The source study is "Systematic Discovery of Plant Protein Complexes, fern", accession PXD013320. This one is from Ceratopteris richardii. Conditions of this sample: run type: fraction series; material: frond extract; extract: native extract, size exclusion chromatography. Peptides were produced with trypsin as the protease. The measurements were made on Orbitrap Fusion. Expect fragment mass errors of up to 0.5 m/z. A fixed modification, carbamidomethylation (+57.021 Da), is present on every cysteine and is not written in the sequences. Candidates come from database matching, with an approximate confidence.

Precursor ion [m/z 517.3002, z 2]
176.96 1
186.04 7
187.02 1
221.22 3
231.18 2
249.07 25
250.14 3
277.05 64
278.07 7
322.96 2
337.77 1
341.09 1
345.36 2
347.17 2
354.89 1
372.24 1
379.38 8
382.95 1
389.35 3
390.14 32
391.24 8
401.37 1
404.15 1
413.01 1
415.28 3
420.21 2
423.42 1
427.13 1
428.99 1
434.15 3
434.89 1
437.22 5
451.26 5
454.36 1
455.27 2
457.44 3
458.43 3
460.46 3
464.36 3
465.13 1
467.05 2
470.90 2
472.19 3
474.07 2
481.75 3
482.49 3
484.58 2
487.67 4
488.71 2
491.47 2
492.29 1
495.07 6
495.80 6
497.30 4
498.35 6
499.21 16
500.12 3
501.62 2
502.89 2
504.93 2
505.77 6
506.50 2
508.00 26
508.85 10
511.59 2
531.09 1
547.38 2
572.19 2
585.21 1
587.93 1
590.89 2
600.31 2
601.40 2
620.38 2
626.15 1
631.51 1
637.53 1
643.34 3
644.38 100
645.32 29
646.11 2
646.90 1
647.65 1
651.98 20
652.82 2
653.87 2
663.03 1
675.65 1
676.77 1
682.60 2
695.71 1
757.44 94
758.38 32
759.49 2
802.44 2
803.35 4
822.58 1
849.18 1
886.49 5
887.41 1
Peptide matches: {"FELPISSIK": "99%"}
Formula: C49H80N10O14; Monoisotopic mass: 1032.5855 Da; Backbone bonds with an ion: 4 of 8; From protein: Uncharacterized protein (KP509_38G046400, A0A8T2Q3I6); Location: 425-433; Taxon: Ceratopteris richardii; Neutral mass: 1032.586 Da; Order not shown by the fragments: P4-I5, S6-K9
What each peak is: 434.15 y4 | 644.38 y6 | 757.44 y7 | 886.49 y8 | 277.05 b2 | 390.14 b3 | 600.31 b5 | 249.07 a2 | 508.00 precursor-H2O²⁺ | 391.24 b3+i | 645.32 y6+i | 758.38 y7+i